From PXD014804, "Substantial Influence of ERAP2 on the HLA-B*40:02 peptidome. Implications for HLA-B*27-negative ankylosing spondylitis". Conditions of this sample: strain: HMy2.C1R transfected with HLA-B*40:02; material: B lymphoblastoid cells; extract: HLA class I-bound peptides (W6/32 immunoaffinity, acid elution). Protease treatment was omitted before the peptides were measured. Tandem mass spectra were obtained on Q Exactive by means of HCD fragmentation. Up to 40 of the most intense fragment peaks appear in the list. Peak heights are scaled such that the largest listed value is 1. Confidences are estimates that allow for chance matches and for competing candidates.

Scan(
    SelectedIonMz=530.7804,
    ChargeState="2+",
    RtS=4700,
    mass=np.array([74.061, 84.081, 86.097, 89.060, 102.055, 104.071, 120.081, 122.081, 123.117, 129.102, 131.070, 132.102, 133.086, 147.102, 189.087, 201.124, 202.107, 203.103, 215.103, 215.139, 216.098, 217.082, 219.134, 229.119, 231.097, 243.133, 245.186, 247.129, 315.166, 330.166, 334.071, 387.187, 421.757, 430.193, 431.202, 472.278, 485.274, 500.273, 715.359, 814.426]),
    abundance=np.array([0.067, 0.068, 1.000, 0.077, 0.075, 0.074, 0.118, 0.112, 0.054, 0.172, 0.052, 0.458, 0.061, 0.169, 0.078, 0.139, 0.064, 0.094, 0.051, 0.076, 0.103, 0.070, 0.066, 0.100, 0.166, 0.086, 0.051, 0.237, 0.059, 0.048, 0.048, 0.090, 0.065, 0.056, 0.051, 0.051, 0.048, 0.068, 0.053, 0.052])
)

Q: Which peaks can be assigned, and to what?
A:
m/z 132.102: y1
m/z 247.129: y2
m/z 231.097: b2
m/z 330.166: b3
m/z 387.187: b4
m/z 500.273: b5
m/z 715.359: b7
m/z 814.426: b8
m/z 229.119: y2-H2O
m/z 74.061: a1
m/z 203.103: a2
m/z 472.278: a5
m/z 215.103: int(VD)
m/z 215.139: int(IT)
m/z 216.098: int(TN)
m/z 315.166: int(TNV)
m/z 430.193: int(TNVD)
m/z 86.097: immonium L/I
m/z 102.055: immonium E

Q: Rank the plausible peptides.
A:
1. TEVGITNVDL [confident]

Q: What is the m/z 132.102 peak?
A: The peak at m/z 132.102 is y1: the last residue (L), charge 1+.